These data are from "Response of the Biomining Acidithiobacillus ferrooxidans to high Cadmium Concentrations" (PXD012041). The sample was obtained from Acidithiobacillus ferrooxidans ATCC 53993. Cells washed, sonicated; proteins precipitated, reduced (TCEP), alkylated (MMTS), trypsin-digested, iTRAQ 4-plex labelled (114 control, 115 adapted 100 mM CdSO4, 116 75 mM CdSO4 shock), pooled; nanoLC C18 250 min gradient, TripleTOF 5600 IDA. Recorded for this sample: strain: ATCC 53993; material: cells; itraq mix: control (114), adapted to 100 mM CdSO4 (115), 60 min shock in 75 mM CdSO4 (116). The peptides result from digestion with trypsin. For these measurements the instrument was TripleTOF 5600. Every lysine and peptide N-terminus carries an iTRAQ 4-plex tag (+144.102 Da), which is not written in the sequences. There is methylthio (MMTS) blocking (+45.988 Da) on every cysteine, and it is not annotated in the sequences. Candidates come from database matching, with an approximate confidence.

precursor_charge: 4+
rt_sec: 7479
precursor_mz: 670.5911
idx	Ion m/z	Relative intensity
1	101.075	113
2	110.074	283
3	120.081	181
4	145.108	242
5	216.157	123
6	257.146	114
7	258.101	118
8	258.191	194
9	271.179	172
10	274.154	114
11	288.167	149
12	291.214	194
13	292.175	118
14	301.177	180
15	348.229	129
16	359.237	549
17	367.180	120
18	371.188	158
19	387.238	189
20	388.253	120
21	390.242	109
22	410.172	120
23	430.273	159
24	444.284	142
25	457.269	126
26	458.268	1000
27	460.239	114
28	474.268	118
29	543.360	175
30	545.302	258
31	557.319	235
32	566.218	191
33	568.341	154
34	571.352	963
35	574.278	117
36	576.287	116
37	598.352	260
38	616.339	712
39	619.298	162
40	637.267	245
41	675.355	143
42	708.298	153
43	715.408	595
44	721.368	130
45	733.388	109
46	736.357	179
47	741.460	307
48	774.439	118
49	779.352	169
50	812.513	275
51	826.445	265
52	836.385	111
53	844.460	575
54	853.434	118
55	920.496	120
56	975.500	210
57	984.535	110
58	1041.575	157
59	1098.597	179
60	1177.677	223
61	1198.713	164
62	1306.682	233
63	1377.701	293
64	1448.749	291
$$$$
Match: LEAIVAAGDGHQAAQQMEVAADALR
P(correct): 0.99
Competing matches: none
PTMs: only the fixed ones | Theoretical neutral mass: 2678.3568 Da | Precursor error: -8.0 ppm | Explained intensity: 59% | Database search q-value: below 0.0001 | Taxon: Acidithiobacillus ferrooxidans | Neutral mass: 2678.335 Da
Peak identities:
110.074 → immonium H
145.108 → intact tag
258.191 → b1
271.179 → y2-NH3
359.237 → y3
371.188 → int EVAA
387.238 → b2
430.273 → a3
458.268 → b3
474.268 → y4
543.360 → a4
545.302 → y5
571.352 → b4
616.339 → y6
715.408 → y7
741.460 → b6
812.513 → b7
826.445 → y8-H2O
844.460 → y8
975.500 → y9
984.535 → b9
1041.575 → b10
1306.682 → b12
1377.701 → b13
1448.749 → b14